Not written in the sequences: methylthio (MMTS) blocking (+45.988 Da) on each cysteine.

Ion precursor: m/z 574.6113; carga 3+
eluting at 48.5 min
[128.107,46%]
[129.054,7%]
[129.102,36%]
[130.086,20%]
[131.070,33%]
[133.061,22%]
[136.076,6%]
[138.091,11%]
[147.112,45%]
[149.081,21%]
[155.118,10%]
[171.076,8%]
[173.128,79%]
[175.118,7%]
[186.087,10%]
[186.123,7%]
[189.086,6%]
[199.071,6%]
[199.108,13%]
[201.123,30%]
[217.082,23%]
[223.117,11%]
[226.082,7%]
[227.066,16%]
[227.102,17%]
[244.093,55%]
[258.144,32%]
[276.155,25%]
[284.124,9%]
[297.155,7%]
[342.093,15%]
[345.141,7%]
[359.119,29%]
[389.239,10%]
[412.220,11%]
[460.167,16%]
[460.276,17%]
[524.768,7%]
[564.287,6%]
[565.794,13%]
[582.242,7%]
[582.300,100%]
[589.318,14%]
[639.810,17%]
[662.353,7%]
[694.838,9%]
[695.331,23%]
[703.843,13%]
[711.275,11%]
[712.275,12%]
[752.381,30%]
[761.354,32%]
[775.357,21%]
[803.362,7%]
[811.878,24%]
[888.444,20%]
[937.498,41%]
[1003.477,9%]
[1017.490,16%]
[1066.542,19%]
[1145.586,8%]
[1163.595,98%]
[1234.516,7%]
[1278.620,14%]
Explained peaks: {"147.112": "y1", "276.155": "y2", "389.239": "y3", "460.276": "y4", "589.318": "y5", "752.381": "y6", "937.498": "y8", "1066.542": "y9", "1163.595": "y10", "582.300": "y10^2", "1278.620": "y11", "639.810": "y11^2", "703.843": "y12^2", "761.354": "y13^2", "811.878": "y14^2", "201.123": "b2", "129.102": "y1-H2O", "130.086": "y1-NH3", "258.144": "y2-H2O", "524.768": "y9-H2O^2", "1145.586": "y10-H2O", "694.838": "y12-H2O^2", "695.331": "y12-NH3^2", "803.362": "y14-NH3^2", "173.128": "a2", "186.123": "int GK", "189.086": "int TD-CO", "199.071": "int TD-H2O", "199.108": "int PE-CO", "217.082": "int TD", "227.102": "int PE", "244.093": "int DQ", "284.124": "int PEG", "345.141": "int TDQ", "359.119": "int DQD", "412.220": "int PEGK", "460.167": "int TDQD", "136.076": "imm. Y"}
Sequence: VTDQDPEGKYEALEK
Confidence: 99%
Mods: none
Share of listed intensity explained: 73%
Cleavages seen: 13 of 14
Protein's organism: Marchantia polymorpha
Measured neutral mass: 1720.812 Da

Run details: Taxon: Marchantia polymorpha. The protease here was trypsin. Acquisition: HCD on Orbitrap Exploris 480.